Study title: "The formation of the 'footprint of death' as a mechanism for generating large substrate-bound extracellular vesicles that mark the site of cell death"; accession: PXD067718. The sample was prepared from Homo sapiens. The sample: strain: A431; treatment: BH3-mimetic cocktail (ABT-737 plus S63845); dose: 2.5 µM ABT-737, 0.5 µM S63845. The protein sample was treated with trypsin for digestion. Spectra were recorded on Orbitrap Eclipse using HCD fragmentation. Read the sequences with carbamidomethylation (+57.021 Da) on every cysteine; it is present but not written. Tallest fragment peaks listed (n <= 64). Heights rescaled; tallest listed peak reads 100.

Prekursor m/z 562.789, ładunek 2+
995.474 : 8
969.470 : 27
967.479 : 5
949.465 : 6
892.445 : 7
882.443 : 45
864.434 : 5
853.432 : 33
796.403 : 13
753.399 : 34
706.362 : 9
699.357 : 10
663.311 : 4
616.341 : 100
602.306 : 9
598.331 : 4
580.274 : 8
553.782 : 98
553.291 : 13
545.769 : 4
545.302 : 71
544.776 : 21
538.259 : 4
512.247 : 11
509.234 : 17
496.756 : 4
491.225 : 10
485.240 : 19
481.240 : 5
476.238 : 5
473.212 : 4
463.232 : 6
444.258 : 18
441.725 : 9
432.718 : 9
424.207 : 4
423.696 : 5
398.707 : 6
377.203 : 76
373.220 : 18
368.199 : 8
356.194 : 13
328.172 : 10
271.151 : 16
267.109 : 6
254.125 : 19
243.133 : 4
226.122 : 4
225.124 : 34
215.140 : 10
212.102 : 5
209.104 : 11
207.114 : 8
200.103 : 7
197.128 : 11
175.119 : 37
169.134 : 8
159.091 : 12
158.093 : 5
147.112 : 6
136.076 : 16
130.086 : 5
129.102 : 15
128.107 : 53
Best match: (ac)-LSEHATAPTR
Confidence: highly likely
Modified residues: acetylation on the N-terminus
Matched intensity: 70%
Backbone bonds with an ion: 8 of 9
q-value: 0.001
Protein: Deoxyuridine 5'-triphosphate nucleotidohydrolase, mitochondrial (DUT, P33316)
Position in protein: 119-128
Order not fixed by the main ion series: P8-T9
Assigned peaks: 616.341: y6 | 553.782: prec-H2O++ | 377.203: y7++ | 545.302: y5 | 128.107: a1 | 882.443: y8 | 175.119: y1 | 753.399: y7 | 225.124: b2-H2O | 969.470: y9 | 485.240: y9++ | 373.220: y3 | 444.258: y4 | 509.234: b4 | 356.194: y3-NH3 | 209.104: internal HA | 491.225: b4-H2O | 215.140: a2 | 441.725: y8++ | 432.718: y8-H2O++ | 580.274: b5 | 368.199: y7-H2O++ | 267.109: internal EH | 481.240: a4 | 158.093: y1-NH3 | 864.434: y8-H2O | 476.238: y9-H2O++ | 663.311: b6-H2O | 598.331: y6-H2O | 243.133: b2